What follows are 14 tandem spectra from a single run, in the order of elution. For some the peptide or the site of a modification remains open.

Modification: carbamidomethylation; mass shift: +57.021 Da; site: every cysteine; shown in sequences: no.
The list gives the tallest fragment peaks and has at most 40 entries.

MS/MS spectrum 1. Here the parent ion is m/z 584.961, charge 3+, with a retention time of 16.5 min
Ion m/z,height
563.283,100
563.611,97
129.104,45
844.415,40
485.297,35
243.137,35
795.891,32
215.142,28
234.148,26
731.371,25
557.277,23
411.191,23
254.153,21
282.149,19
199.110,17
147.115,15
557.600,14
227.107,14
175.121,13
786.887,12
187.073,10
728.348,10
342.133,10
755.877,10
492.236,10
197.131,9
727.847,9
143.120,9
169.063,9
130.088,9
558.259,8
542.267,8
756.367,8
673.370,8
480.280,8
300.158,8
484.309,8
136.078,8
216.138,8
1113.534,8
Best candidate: IEPGTAADSQQIHEEK
P(correct): 90%
Other possibilities: none in contention
Elemental formula: C73H117N21O29; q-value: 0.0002; Protein: Fanconi anemia group D2 protein (FANCD2, Q9BXW9); Residues the ladder does not order: I1-E2, P3-A7, D8-I12, H13-E15
Fragment assignments: 129.10: y1-H2O; 243.14: b2; 215.14: a2; 147.12: y1; 130.09: y1-NH3; 542.27: y4; 1113.53: y9

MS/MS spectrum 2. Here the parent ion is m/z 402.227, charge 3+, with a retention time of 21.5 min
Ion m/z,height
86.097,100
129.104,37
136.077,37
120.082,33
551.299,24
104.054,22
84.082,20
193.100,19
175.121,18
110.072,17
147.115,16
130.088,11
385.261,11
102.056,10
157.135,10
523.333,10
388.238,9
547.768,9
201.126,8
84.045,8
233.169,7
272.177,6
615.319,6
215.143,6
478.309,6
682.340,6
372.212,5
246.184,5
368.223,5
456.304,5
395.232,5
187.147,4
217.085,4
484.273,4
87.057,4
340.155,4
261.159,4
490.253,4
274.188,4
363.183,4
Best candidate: KPPSLMYNVR
P(correct): 99%
Other possibilities: none in contention
Elemental formula: C54H89N15O14S; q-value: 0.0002; Protein: Nitric oxide-associated protein 1 (NOA1, Q8NC60); Residues the ladder does not order: K1-P2, P3-L5
Fragment assignments: 86.10: imm L/I; 136.08: imm Y; 551.30: y4; 104.05: imm M; 84.08: imm K-NH3; 175.12: y1; 523.33: b5; 388.24: y3; 201.13: internal SL; 682.34: y5; 395.23: internal PPSL; 87.06: imm N; 490.25: y8^2; 274.19: y2

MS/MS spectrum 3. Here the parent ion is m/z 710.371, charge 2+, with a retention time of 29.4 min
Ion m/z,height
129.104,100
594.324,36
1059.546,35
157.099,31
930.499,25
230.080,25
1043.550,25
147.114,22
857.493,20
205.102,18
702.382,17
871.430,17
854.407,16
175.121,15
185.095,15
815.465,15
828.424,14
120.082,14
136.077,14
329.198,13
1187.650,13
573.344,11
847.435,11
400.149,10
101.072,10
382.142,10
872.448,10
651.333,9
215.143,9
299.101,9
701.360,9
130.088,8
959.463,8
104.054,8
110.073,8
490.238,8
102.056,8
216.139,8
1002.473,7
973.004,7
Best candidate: TMKEDLEAVVER
P(correct): 99%
Other possibilities: none in contention
Elemental formula: C59H102N16O22S; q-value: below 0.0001; Protein: Tumor necrosis factor alpha-induced protein 2 (TNFAIP2, Q03169); Residues the ladder does not order: T1-M2, A8-E11
Fragment assignments: 594.32: y10^2; 1059.55: y9; 930.50: y8; 205.10: a2; 702.38: y6; 175.12: y1; 815.47: y7; 1187.65: y10; 573.34: y5; 651.33: y11-NH3^2; 701.36: prec-H2O^2; 104.05: imm M; 490.24: b4; 102.06: imm E

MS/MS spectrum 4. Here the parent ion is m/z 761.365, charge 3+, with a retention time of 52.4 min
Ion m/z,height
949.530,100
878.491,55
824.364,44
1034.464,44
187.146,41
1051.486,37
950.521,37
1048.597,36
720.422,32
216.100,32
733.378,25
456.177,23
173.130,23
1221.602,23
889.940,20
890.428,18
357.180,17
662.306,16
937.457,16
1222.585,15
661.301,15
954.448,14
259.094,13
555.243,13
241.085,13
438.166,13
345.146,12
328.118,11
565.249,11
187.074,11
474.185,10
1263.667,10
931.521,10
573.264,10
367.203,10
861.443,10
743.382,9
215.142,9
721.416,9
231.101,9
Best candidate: TLCEGPQRFEEYEYLGYK
P(correct): 60%
Other possibilities: anything else (40%)
Fragment assignments: 1034.46: y16^2; 187.15: a2; 889.94: y14^2; 662.31: y10-NH3^2; 954.45: y15^2; 367.20: y3; 215.14: b2

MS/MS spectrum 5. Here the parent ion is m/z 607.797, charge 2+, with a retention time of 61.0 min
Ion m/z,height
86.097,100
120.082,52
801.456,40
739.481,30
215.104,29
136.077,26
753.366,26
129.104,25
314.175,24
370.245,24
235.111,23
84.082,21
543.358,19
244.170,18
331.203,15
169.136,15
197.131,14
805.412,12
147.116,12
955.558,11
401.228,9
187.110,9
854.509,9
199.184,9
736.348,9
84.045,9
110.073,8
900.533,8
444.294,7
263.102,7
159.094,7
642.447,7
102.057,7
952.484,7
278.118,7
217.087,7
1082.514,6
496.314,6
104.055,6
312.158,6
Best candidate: DFFGLDTNSAK
P(correct): 60%
Other possibilities: anything else (40%)
Fragment assignments: 86.10: imm L/I; 120.08: imm F; 129.10: y1-H2O; 235.11: a2; 84.08: imm K-NH3; 805.41: y8; 263.10: b2; 952.48: y9; 1082.51: y10-NH3

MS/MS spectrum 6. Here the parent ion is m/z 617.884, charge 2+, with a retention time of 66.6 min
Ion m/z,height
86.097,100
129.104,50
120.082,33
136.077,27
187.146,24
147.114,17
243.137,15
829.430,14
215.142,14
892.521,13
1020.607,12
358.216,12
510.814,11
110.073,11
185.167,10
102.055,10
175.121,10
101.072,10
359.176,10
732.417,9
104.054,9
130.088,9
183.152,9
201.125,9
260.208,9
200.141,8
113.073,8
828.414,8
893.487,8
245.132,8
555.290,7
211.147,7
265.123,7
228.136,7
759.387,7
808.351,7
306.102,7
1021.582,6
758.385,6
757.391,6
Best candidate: TLKDFVTVLAK
P(correct): 90%
Other possibilities: none in contention
Elemental formula: C58H99N13O16; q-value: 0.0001; Protein: Sulfhydryl oxidase 2 (QSOX2, Q6ZRP7); Residues the ladder does not order: T1-L2, D4-A10
Fragment assignments: 86.10: imm L/I; 129.10: y1-H2O; 120.08: imm F; 187.15: a2; 147.11: y1; 215.14: b2; 892.52: y8; 1020.61: y9; 510.81: y9^2; 130.09: y1-NH3; 201.13: y2-NH3; 200.14: y2-H2O

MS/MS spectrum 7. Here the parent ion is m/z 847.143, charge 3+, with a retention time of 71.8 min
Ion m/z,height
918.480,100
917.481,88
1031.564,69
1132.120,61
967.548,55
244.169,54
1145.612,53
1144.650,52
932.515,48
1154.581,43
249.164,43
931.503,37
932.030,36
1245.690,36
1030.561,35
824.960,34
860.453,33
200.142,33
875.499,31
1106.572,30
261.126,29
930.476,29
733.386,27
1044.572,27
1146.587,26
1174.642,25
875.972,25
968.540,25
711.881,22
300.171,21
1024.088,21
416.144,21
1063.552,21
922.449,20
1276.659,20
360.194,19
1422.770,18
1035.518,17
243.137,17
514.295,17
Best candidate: YISELAITTRPHQIIMPSAIER
P(correct): 90%
Other possibilities: none in contention
Elemental formula: C113H187N31O33S; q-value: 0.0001; Protein: Ubiquitin carboxyl-terminal hydrolase 9X (USP9X, Q93008); Residues the ladder does not order: Y1-I2, S3-E4, T9-P11, H12-R22
Fragment assignments: 1132.12: y20^2; 967.55: y17^2; 249.16: a2; 932.03: y16^2; 1245.69: b11; 824.96: y14^2; 875.50: y15^2; 1174.64: b21-NH3^2; 1024.09: y18^2

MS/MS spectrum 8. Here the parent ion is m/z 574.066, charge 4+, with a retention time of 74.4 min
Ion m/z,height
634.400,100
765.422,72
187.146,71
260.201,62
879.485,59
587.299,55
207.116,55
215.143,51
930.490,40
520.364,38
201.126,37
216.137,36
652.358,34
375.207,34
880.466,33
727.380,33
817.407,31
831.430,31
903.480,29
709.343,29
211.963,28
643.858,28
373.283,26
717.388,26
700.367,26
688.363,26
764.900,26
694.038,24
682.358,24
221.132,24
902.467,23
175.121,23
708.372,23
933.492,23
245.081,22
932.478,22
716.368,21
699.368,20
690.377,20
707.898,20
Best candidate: LTSKEEELKDIQNMNFLLK
P(correct): 99%
Other possibilities: none in contention
Elemental formula: C101H169N25O33S; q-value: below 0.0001; Protein: Kinectin (KTN1, Q86UP2); Residues the ladder does not order: S3-K4, K9-D10
Fragment assignments: 634.40: y5; 765.42: y6; 187.15: y3^2; 260.20: y2; 879.49: y7; 587.30: b10^2; 215.14: b2; 930.49: b8; 520.36: y4; 216.14: internal SK; 375.21: internal NFL; 727.38: y18^3; 817.41: b7; 643.86: b11^2; 373.28: y3; 688.36: b6; 764.90: b13^2; 932.48: y15^2; 716.37: b18^3; 699.37: b12-NH3^2

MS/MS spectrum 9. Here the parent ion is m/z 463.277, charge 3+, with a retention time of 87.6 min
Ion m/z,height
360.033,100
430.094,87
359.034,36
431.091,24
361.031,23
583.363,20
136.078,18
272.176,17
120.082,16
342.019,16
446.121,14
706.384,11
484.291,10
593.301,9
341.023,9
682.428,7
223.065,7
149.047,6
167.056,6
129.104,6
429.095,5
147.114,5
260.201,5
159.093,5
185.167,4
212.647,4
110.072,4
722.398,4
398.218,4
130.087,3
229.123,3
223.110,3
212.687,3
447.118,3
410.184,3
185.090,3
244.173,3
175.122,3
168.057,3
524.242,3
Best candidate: DRIVVVLDSMIK
P(correct): 90%
Other possibilities: none in contention
Elemental formula: C61H110N16O18S; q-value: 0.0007; Protein: WD repeat domain phosphoinositide-interacting protein 3 (WDR45B, Q5MNZ6); Residues the ladder does not order: D1-V4, D8-M10
Fragment assignments: 583.36: b5; 706.38: y6; 484.29: b4; 593.30: y5; 682.43: b6; 129.10: y1-H2O; 147.11: y1; 260.20: y2; 130.09: y1-NH3

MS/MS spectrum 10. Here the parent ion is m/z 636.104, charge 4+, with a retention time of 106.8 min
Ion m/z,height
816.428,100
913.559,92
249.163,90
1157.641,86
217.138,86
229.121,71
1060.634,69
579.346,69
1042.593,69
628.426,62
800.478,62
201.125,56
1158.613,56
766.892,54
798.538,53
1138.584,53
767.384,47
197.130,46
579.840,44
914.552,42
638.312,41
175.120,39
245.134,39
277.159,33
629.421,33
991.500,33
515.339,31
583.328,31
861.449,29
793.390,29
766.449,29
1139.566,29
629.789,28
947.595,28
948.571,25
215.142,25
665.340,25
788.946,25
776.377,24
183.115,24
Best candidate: FKELSSIDTLEINGDIHLLEVR
P(correct): 60%
Other possibilities: anything else (40%)
Fragment assignments: 175.12: y1; 583.33: y10^2; 766.45: y6

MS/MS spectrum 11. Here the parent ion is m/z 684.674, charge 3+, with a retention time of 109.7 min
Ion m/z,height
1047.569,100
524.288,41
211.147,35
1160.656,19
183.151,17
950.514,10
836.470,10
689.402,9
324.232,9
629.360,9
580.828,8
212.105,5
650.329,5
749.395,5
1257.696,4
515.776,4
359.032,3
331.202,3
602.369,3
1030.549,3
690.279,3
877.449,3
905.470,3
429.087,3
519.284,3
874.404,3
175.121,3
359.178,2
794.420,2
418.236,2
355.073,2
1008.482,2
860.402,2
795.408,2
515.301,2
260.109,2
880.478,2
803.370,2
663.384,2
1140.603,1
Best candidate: VAPADGFSDLAMQVMTSPSK
P(correct): 90%
Other possibilities: none in contention
Elemental formula: C88H142N22O30S2; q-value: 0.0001; Protein: Golgi apparatus protein 1 (GLG1, Q92896); Residues the ladder does not order: V1-D9, L10-A11, P18-K20
Fragment assignments: 650.33: y6; 749.40: y7; 331.20: y3; 877.45: y8; 519.28: y5; 418.24: y4; 1008.48: y9; 860.40: b9

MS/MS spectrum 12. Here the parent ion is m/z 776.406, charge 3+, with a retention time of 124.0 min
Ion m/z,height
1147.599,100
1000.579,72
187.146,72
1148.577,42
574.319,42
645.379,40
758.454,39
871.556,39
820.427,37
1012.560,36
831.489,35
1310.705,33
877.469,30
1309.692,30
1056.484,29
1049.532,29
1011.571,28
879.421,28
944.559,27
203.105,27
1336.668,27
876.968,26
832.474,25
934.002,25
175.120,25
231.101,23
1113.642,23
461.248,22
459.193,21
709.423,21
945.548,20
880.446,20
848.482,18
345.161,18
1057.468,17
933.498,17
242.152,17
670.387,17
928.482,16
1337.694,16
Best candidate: TECALLGFVTDLKQDYQAVR
P(correct): 90%
Other possibilities: none in contention
Elemental formula: C102H163N27O33S; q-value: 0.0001; Protein: Plasma membrane calcium-transporting ATPase 4 (ATP2B4, P23634); Residues the ladder does not order: T1-E2, C3-A4, G7-V9, T10-K13, Q14-V19
Fragment assignments: 820.43: y14^2; 877.47: y15^2 M+1; 879.42: y7; 203.11: a2; 1336.67: y11; 876.97: y15^2; 934.00: y16^2 M+1; 175.12: y1; 231.10: b2; 933.50: y16^2

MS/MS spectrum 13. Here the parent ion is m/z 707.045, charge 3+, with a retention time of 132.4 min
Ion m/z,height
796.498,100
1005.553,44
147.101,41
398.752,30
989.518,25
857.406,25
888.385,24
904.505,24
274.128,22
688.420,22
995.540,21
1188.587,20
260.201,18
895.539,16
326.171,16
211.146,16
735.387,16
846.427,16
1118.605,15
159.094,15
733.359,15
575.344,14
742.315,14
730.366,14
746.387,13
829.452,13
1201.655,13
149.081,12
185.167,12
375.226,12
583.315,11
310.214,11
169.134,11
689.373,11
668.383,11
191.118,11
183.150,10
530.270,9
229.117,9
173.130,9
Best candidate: ICLAEDEGLLTTDISIDLK
P(correct): 90%
Other possibilities: none in contention
Elemental formula: C91H155N21O34S; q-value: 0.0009; Protein: Transcription elongation factor SPT6 (SUPT6H, Q7KZ85); Residues the ladder does not order: I1-G8, T12-I14, S15-I16, L18-K19
Fragment assignments: 1005.55: y9; 888.39: b8; 904.51: y8; 260.20: y2; 575.34: y5; 375.23: y3

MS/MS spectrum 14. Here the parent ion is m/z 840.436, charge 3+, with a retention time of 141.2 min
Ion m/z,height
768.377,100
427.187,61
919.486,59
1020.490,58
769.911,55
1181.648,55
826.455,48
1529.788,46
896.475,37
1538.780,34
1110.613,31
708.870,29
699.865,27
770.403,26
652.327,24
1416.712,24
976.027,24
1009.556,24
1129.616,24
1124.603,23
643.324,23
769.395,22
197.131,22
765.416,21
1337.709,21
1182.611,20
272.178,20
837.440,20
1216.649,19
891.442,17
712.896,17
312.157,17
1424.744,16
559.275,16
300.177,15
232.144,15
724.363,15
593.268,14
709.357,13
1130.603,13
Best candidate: TSWLQDCVLSLSPTNDLMVIAR
P(correct): 60%
Other possibilities: anything else (40%)
Fragment assignments: 708.87: y13^2; 699.87: y13-H2O^2; 1129.62: y10; 765.42: y14^2; 1216.65: y11

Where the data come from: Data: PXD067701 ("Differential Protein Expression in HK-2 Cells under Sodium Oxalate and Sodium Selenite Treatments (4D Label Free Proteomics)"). The sample analysed here came from Homo sapiens. Sample details: strain: HK-2; material: cells. The peptides come from proteins digested with trypsin. These are HCD spectra acquired on Q Exactive.